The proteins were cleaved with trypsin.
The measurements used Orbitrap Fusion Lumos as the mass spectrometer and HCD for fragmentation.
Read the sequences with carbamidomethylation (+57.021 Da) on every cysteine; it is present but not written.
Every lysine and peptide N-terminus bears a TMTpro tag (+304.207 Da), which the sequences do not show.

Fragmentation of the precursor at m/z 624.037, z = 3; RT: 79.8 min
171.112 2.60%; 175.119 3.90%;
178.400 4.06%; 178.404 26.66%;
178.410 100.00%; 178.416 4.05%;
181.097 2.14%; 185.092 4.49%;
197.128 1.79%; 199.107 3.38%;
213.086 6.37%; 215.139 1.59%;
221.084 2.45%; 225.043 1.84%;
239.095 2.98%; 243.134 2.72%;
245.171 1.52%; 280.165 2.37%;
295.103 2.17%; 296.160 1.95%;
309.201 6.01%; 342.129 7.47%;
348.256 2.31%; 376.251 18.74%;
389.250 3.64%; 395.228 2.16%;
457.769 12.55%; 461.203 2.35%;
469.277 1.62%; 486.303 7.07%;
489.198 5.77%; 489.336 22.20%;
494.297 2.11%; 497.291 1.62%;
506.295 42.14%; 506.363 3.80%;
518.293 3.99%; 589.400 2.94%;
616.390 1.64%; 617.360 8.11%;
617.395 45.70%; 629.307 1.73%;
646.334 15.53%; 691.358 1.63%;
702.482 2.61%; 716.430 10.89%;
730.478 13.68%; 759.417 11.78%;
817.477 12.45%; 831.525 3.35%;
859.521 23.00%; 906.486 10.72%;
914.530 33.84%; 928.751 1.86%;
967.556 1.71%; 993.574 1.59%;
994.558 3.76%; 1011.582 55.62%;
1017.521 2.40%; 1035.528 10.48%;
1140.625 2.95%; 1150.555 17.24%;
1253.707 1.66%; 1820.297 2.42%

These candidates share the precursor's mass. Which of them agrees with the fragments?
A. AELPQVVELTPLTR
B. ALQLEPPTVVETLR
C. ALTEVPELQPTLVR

ALQLEPPTVVETLR, listed as B. Number of matched b and y ions: 4 for A, 17 for B and 3 for C.

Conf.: very high
Fragment annotation: int(PT-CO) 171.112; y1 175.119; int(PT-H2O) 181.097; int(TL-H2O) 197.128; int(PT) 199.107; int(TL) 215.139; int(LE) 243.134; int(PPT) 296.160; a1 348.256; b1 376.251; y3 389.250; int(PPTV) 395.228; y8 2+ 457.769; b2 489.336; int(PPTVV) 494.297; y9-H2O 2+ 497.291; y9 2+ 506.295; y4 518.293; a3 589.400; y5 617.360; b3 617.395; a4 702.482; y6 716.430; b4 730.478; y7 817.477; a5 831.525; b5 859.521; y8 914.530; y9-H2O 993.574; y9-NH3 994.558; y9 1011.582; y10 1140.625; y11 1253.707